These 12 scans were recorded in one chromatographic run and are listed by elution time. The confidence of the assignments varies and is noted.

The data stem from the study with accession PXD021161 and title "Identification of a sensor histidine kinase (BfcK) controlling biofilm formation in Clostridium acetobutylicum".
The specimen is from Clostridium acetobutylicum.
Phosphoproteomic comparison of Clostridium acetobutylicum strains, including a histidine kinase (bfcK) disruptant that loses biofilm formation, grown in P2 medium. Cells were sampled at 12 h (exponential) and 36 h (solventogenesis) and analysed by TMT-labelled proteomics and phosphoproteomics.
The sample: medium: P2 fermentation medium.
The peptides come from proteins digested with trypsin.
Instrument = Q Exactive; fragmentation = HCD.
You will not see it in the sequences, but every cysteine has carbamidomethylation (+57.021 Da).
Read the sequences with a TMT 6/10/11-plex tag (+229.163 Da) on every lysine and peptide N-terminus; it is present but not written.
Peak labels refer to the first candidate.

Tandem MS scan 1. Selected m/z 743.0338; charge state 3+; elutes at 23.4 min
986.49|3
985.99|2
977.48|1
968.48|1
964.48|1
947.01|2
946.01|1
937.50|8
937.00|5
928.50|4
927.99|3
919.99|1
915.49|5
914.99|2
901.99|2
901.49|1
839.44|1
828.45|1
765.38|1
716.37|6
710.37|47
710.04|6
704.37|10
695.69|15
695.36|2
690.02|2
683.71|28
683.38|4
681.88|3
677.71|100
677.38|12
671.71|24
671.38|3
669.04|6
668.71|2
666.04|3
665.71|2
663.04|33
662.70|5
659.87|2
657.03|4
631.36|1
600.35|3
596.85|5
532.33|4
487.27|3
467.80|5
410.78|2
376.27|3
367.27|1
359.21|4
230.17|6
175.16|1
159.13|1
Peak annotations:
- 376.27: y1 +K
- 367.27: y2++ +K
- 410.78: y3++ +S
- 467.80: y4++ +N
- 532.33: y5++ +E
- 596.85: y6++ +E
- 359.21: b1 +E
- 487.27: b2 +Q
- 600.35: b3 +L
- 631.36: y7-H3PO4++
- 681.88: y8-H3PO4++
- 765.38: y9-H3PO4++
- 710.37: parent-H3PO4+++
- 230.17: cleaved tag
Likeliest peptide: EQLS[Phospho]TS[Phospho]EENSKK (good); or EQLS[Phospho]T[Phospho]SEENSKK (speculative); or EQLST[Phospho]S[Phospho]EENSKK (speculative)
From protein: Alpha-S2-casein (CSN1S2, P02663)

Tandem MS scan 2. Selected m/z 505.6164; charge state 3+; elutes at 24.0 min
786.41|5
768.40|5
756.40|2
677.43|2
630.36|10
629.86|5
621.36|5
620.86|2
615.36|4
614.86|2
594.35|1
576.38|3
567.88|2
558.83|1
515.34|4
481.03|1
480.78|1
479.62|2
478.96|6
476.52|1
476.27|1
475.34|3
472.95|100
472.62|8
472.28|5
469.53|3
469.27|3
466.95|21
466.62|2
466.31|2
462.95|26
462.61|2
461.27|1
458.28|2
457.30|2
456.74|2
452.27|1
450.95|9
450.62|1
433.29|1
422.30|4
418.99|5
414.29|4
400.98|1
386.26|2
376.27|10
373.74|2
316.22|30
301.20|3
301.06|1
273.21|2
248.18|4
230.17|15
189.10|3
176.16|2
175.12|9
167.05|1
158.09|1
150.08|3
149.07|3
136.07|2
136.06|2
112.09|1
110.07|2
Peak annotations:
- 175.12: y1 +R
- 316.22: y3++ +VK
- 373.74: y4++ +D
- 301.20: b1 +A
- 414.29: b2 +I
- 515.34: b3 +T
- 158.09: y1-NH3
- 558.83: y8-H3PO4++
- 786.41: b6-H3PO4
- 273.21: a1
- 472.95: parent-H3PO4+++
- 112.09: imm(R-NH3)
- 230.17: cleaved tag
Likeliest peptide: AITSS[Phospho]DVKR (tentative); or AITS[Phospho]SDVKR (tentative); or AIT[Phospho]SSDVKR (speculative)
From protein: Cell division protein FtsA (ftsA, Q97IF0)

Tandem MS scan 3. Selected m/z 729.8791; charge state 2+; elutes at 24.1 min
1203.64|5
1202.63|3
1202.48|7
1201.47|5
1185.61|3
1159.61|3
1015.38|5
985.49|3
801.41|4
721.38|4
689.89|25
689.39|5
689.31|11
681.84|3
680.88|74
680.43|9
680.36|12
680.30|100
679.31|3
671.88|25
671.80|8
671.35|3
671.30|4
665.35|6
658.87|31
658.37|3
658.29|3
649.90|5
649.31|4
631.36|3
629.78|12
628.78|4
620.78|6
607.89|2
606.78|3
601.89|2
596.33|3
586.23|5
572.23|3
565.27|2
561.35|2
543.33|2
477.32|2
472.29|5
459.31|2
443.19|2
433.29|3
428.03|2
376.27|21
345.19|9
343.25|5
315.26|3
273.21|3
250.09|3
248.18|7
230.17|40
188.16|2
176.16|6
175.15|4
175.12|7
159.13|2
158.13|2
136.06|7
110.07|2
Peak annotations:
- 376.27: y1 +K
- 477.32: y2 +T
- 343.25: b1 +L
- 472.29: b2 +E
- 543.33: b3 +A
- 801.41: b5 +EE
- 459.31: y2-H2O
- 689.39: y4-H3PO4
- 985.49: b7-H3PO4
- 315.26: a1
- 680.88: parent-H3PO4++
- 230.17: cleaved tag
Likeliest peptide: LEAEET[Phospho]TK (good); or LEAEETT[Phospho]K (speculative)
From protein: Co-chaperonin GroES (groES, P30719)

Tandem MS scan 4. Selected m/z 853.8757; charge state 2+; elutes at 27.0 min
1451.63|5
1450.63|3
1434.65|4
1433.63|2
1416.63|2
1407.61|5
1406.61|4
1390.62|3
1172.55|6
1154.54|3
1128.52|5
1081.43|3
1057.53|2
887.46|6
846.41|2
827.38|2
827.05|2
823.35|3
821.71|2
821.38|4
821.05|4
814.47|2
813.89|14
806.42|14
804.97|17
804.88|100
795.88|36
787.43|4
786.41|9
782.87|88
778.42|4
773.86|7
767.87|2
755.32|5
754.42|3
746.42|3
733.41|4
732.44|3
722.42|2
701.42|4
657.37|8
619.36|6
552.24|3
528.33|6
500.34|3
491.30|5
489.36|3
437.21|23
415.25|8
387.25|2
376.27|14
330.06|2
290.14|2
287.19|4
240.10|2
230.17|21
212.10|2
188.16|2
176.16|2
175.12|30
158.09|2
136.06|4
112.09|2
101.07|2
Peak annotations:
- 175.12: y1 +R
- 290.14: y2 +D
- 437.21: y3 +F
- 552.24: y4 +D
- 287.19: b1 +G
- 415.25: b2 +Q
- 528.33: b3 +I
- 657.37: b4 +E
- 786.41: b5 +E
- 887.46: b6 +T
- 158.09: y1-NH3
- 823.35: y7-H3PO4
- 1081.43: y9-H3PO4
- 1057.53: b8-H3PO4
- 1172.55: b9-H3PO4
- 1434.65: b11-H3PO4
- 387.25: a2
- 500.34: a3
- 804.88: parent-H3PO4++
- 101.07: imm(Q)
- 112.09: imm(R-NH3)
- 230.17: cleaved tag
Likeliest peptide: GQIEETTS[Phospho]DFDR (tentative); or GQIEETT[Phospho]SDFDR (speculative)
From protein: Chaperonin GroEL (groEL, P30717)

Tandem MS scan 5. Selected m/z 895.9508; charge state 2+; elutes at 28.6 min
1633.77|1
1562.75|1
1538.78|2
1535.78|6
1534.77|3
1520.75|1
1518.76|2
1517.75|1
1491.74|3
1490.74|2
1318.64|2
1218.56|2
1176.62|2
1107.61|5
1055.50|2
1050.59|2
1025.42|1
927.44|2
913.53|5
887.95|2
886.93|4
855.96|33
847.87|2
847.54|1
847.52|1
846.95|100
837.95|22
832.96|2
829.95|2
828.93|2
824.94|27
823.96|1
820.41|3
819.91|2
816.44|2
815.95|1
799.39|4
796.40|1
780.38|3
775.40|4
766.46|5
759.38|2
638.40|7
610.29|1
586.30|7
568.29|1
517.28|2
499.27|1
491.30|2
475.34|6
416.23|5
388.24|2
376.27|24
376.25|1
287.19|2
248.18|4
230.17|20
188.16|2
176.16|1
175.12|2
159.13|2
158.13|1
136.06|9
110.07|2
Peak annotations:
- 376.27: y1 +K
- 475.34: y2 +V
- 638.40: y3 +Y
- 766.46: y4 +Q
- 913.53: y5 +F
- 1050.59: y6 +H
- 1107.61: y7 +G
- 287.19: b1 +G
- 416.23: b2 +E
- 517.28: b3 +T
- 1025.42: b7
- 1176.62: y8-H3PO4
- 499.27: b3-H2O
- 586.30: b4-H3PO4
- 780.38: b6-H3PO4
- 927.44: b7-H3PO4
- 1055.50: b8-H3PO4
- 1218.56: b9-H3PO4
- 388.24: a2
- 846.95: parent-H3PO4++
- 886.93: parent-H2O++
- 110.07: imm(H)
- 230.17: cleaved tag
Likeliest peptide: GETS[Phospho]GHFQYVK (firm)
From protein: Phosphoribosyl-AMP cyclohydrolase (hisI, Q97KH7)

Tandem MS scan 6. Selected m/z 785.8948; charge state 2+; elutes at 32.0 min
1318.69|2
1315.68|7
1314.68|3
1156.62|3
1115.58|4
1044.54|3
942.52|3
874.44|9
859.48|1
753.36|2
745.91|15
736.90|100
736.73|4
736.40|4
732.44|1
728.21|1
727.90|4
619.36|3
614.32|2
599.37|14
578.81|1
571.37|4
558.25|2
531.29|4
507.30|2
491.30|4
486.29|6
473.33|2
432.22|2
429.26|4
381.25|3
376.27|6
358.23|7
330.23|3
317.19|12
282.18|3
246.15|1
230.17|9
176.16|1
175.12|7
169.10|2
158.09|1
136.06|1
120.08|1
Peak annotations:
- 175.12: y1 +R
- 246.15: y2 +A
- 317.19: y3 +A
- 432.22: y4 +D
- 531.29: y5 +V
- 358.23: b1 +Q
- 429.26: b2 +A
- 486.29: b3 +G
- 599.37: b4 +L
- 859.48: b6 +PY
- 158.09: y1-NH3
- 614.32: y6-H3PO4
- 874.44: y8-H3PO4
- 1044.54: y10-H3PO4
- 1115.58: y11-H3PO4
- 942.52: b7-H3PO4
- 1156.62: b9-H3PO4
- 330.23: a1
- 571.37: a4
- 736.90: parent-H3PO4++
- 230.17: cleaved tag
Likeliest peptide: QAGLPYT[Phospho]VDAAR (firm)
From protein: Acyl-CoA dehydrogenase, short-chain specific (bcd, P52042)

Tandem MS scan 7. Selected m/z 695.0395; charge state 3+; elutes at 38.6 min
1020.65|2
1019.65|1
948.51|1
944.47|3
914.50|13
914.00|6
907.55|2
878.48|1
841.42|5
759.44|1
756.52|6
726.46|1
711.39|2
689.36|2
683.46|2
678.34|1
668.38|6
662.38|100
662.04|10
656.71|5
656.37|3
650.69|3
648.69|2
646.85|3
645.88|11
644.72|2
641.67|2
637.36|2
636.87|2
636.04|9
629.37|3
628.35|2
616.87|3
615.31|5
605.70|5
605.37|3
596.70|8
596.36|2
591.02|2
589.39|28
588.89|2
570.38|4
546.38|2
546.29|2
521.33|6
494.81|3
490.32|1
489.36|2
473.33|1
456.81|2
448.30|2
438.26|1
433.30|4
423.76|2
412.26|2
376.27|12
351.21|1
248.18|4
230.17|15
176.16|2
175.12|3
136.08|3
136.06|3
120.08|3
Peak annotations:
- 376.27: y1 +K
- 433.30: y2 +G
- 546.38: y3 +I
- 756.52: y5 +PI
- 456.81: y6++ +R
- 521.33: y7++ +E
- 629.37: y9++ +SE
- 546.29: b4
- 448.30: y6-NH3++
- 944.47: b8-H3PO4
- 615.31: b10-H3PO4++
- 662.38: parent-H3PO4+++
- 689.36: parent-NH3+++
- 230.17: cleaved tag
Likeliest peptide: GMGALS[Phospho]SEERPIIGK (good); or GMGALSS[Phospho]EERPIIGK (speculative)
From protein: Phenylalanine--tRNA ligase alpha subunit (pheS, Q97GK9)

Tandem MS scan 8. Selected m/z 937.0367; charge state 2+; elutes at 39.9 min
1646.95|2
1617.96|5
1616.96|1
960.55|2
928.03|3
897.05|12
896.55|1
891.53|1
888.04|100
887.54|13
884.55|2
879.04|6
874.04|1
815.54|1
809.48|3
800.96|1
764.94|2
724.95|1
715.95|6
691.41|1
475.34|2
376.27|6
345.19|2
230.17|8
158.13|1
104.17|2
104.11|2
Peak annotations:
- 376.27: y1 +K
- 475.34: y2 +V
- 691.41: y4 +SE
- 891.53: y6 +SL
- 764.94: y9++ +LKS[Phospho]
- 345.19: b1 +D
- 815.54: b3 +LK
- 960.55: y7-H3PO4
- 715.95: y9-H3PO4++
- 884.55: b4-H3PO4
- 888.04: parent-H3PO4++
- 928.03: parent-H2O++
- 230.17: cleaved tag
Likeliest peptide: DLKS[Phospho]SLSEVK (good)
From protein: NADP-dependent glyceraldehyde-3-phosphate dehydrogenase (CA_C3657, Q97D25)

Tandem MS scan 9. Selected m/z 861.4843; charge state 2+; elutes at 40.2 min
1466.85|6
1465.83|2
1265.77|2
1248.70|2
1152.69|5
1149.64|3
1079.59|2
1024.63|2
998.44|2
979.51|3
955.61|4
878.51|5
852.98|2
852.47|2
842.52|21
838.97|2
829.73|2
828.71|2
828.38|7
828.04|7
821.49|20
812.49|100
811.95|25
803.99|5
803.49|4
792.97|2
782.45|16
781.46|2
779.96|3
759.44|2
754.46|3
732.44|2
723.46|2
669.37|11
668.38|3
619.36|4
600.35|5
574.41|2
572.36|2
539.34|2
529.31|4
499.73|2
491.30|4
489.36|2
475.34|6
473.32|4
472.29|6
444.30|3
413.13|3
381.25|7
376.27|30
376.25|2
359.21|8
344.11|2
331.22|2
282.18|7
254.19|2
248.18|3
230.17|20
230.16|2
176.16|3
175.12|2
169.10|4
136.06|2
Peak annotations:
- 376.27: y1 +K
- 475.34: y2 +V
- 574.41: y3 +V
- 842.52: y6 +PGN
- 955.61: y7 +I
- 359.21: b1 +E
- 472.29: b2 +I
- 529.31: b3 +G
- 600.35: b4 +A
- 1024.63: y8-H3PO4
- 1152.69: y10-H3PO4
- 1265.77: y11-H3PO4
- 669.37: b5-H3PO4
- 782.45: b6-H3PO4
- 1149.64: b10-H3PO4
- 1248.70: b11-H3PO4
- 331.22: a1
- 444.30: a2
- 812.49: parent-H3PO4++
- 852.47: parent-H2O++
- 852.98: parent-H2O++ isotope
Likeliest peptide: EIGAS[Phospho]IPGNVVK (firm)
From protein: Pyruvate carboxylase (pykA, Q97FR7)

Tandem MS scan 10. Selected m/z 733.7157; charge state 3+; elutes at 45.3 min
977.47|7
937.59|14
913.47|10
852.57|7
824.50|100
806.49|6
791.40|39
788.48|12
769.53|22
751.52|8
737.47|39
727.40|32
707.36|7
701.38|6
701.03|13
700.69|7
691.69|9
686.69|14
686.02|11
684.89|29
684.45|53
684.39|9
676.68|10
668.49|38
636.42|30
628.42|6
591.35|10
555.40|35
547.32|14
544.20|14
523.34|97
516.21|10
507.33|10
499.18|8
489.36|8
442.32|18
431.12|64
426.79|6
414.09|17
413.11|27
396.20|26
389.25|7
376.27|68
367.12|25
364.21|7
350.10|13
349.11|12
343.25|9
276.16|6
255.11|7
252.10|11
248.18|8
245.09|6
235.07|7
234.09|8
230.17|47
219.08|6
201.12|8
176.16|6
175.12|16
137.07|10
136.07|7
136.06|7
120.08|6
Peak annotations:
- 175.12: y1 +R
- 276.16: y2 +T
- 389.25: y3 +L
- 547.32: y5 +SA
- 791.40: y7 +PM[Oxidation]
- 396.20: y7++
- 977.47: y9 +GE
- 343.25: b1 +I
- 442.32: b2 +V
- 555.40: b3 +I
- 668.49: b4 +I
- 769.53: b5 +T
- 727.40: y7-CH4SO
- 364.21: y7-CH4SO++
- 913.47: y9-CH4SO
- 751.52: b5-H2O
- 852.57: b6-H3PO4
- 230.17: cleaved tag
Likeliest peptide: IVIITT[Phospho]GSQGEPM[Oxidation]SALTR (fair); or IVIITTGS[Phospho]QGEPM[Oxidation]SALTR (speculative)
From protein: Ribonuclease J (rnj, Q97IF8)

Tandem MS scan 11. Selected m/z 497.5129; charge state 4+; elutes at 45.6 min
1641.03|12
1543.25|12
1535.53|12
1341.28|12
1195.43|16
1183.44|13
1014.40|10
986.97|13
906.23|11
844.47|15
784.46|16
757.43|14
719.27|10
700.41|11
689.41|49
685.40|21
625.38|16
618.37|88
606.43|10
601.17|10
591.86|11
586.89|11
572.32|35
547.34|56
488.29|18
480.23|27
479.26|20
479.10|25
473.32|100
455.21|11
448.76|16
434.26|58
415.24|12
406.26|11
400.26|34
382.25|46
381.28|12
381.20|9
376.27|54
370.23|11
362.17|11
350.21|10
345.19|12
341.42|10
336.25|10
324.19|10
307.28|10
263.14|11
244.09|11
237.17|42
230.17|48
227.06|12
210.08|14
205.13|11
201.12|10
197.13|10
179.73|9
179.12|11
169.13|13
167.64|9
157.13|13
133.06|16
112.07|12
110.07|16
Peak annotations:
- 376.27: y1 +K
- 473.32: y2 +P
- 237.17: y2++
- 434.26: b2 +GF
- 547.34: b3 +I
- 618.37: b4 +A
- 689.41: b5 +A
- 700.41: y5-H3PO4
- 757.43: y6-H3PO4
- 844.47: y7-H3PO4
- 406.26: a2
- 230.17: cleaved tag
Likeliest peptide: GFIAALDQSGGST[Phospho]PK (fair); or GFIAALDQSGGS[Phospho]TPK (speculative)
From protein: Fructose-bisphosphate aldolase class 1 (fda, Q97TN4)

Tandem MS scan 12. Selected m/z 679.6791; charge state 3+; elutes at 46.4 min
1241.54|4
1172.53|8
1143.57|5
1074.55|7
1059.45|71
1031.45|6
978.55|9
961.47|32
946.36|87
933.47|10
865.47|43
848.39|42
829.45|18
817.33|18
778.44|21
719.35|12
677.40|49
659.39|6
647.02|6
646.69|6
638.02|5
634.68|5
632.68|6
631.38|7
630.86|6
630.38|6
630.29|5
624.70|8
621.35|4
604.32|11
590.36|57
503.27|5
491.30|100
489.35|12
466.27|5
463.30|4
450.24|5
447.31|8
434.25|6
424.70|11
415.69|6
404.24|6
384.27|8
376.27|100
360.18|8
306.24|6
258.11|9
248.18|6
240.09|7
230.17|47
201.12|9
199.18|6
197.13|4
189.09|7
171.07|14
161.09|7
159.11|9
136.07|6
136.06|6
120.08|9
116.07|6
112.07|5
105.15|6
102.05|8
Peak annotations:
- 376.27: y1 +K
- 491.30: y2 +D
- 590.36: y3 +V
- 677.40: y4 +S
- 778.44: y5 +T
- 865.47: y6 +S
- 978.55: y7 +I
- 434.25: b2 +FG
- 817.33: b5 +S[Phospho]TD
- 946.36: b6 +E
- 1059.45: b7 +L
- 1172.53: b8 +I
- 659.39: y4-H2O
- 503.27: b3-H3PO4
- 604.32: b4-H3PO4
- 719.35: b5-H3PO4
- 848.39: b6-H3PO4
- 961.47: b7-H3PO4
- 1074.55: b8-H3PO4
- 1241.54: b9-H2O
- 1031.45: a7
- 647.02: parent-H3PO4+++
- 161.09: int. ST-CO
- 171.07: int. ST-H2O
- 189.09: int. ST
- 201.12: int. IS
- 102.05: imm(E)
- 120.08: imm(F)
- 230.17: cleaved tag
Likeliest peptide: FGS[Phospho]TDELISTSVDK (fair); or FGST[Phospho]DELISTSVDK (speculative)
From protein: Pyruvate kinase (pyk, O08309)